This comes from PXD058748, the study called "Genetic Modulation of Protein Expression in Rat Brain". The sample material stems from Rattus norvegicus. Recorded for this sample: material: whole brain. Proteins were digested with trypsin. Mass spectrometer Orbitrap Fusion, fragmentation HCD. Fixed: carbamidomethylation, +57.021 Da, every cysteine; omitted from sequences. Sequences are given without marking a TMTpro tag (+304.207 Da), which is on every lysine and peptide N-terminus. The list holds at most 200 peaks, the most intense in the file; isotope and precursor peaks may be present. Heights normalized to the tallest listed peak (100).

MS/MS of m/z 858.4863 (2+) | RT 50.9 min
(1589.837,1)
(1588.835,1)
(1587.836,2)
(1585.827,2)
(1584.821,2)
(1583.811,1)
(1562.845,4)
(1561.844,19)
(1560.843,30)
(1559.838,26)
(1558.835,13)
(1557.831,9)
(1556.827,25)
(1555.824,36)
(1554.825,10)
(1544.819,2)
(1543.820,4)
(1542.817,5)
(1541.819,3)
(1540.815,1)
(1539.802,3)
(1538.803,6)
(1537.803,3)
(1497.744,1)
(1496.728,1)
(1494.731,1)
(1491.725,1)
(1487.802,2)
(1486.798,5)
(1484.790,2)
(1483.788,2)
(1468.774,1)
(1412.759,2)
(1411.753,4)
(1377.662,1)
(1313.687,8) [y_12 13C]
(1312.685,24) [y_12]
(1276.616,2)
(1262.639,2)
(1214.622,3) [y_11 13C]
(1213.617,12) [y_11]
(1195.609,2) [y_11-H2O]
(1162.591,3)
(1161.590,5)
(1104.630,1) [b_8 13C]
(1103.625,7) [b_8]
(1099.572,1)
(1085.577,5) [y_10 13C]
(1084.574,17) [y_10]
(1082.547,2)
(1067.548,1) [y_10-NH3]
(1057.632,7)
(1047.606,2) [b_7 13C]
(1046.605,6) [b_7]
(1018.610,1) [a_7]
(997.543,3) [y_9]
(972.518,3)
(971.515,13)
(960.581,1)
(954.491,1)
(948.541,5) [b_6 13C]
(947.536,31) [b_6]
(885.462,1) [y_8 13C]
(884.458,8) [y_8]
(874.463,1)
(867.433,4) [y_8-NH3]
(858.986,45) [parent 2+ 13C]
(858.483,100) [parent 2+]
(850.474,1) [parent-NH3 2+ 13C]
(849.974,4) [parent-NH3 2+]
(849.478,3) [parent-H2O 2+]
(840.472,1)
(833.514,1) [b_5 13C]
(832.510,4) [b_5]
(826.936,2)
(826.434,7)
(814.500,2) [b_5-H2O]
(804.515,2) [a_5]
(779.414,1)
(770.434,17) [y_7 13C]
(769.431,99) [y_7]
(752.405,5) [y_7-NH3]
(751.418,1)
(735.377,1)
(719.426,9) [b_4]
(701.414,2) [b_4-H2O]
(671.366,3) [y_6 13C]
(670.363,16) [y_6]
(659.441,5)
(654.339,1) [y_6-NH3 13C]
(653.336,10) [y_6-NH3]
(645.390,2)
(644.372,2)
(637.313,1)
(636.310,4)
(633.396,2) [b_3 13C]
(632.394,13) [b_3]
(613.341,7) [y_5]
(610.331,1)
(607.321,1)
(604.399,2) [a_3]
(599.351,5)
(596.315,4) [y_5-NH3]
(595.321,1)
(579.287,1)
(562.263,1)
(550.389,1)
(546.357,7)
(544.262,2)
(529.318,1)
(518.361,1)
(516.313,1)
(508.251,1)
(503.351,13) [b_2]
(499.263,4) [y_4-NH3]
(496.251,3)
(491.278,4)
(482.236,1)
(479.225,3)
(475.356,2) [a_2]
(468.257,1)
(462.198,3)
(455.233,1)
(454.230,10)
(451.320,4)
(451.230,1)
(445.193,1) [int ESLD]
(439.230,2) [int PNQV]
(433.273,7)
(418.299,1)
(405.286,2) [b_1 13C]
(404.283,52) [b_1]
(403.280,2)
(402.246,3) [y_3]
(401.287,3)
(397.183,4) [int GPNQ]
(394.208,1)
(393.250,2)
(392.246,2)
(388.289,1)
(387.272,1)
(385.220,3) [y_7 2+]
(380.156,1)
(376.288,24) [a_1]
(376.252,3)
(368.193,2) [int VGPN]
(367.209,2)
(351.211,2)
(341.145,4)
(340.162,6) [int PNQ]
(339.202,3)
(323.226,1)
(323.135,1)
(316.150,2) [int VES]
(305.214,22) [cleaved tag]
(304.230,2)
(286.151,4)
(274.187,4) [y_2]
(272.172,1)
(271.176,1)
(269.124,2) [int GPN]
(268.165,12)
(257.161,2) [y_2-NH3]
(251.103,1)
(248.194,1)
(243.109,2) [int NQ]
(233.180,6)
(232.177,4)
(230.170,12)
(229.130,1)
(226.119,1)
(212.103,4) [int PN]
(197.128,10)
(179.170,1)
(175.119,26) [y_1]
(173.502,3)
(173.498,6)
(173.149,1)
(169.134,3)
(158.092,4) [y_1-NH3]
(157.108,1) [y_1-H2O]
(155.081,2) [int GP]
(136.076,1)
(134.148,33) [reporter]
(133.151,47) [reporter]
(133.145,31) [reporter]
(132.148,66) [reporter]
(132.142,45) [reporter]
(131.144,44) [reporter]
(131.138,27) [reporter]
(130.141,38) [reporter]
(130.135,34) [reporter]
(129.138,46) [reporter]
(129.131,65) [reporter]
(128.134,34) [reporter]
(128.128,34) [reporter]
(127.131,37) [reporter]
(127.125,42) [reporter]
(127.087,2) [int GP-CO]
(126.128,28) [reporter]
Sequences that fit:
1) VVESLDVGPNQVR - 0.99
Explained intensity: 74%
Observed mass: 1714.958 Da
Residues whose order the peaks leave open: P9-N10